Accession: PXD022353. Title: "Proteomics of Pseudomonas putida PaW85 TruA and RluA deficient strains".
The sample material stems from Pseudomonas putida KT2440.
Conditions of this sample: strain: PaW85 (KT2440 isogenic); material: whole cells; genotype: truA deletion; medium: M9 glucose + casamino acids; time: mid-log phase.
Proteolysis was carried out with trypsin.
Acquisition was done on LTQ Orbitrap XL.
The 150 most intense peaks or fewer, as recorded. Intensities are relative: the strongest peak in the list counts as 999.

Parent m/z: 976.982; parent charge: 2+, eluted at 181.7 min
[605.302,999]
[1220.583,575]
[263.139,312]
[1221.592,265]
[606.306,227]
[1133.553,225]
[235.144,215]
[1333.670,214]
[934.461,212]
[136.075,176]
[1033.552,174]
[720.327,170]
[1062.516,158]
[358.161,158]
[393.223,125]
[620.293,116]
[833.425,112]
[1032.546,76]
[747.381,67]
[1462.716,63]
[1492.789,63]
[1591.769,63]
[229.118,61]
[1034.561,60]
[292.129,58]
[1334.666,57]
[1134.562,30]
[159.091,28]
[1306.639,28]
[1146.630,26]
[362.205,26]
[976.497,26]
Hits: {"YVVEEISAQTLDPDFAR": "99%"}
Modified residues: none
Elemental formula: C87H133N21O30
Theoretical neutral mass: 1951.9527 Da
Intensity explained: 88%
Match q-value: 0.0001
Protein: Ribosomal RNA large subunit methyltransferase K/L (rlmL, Q88L39)
Protein positions: 701-717
Precursor neutral mass: 1951.949 Da
Stretches of unproven order: Y1-V2, P13-D14, F15-R17
Interpreted peaks:
605.302 y5
1220.583 y11
263.139 b2
1221.592 y11 iso1
606.306 y5 iso1
1133.553 y10
235.144 a2
1333.670 y12
934.461 y8
136.075 imm Y
720.327 y6
1062.516 y9
358.161 int VEE
393.223 y3
620.293 b5
833.425 y7
1462.716 y13
1591.769 y14
229.118 int VE
1334.666 y12 iso1
1134.562 y10 iso1
362.205 b3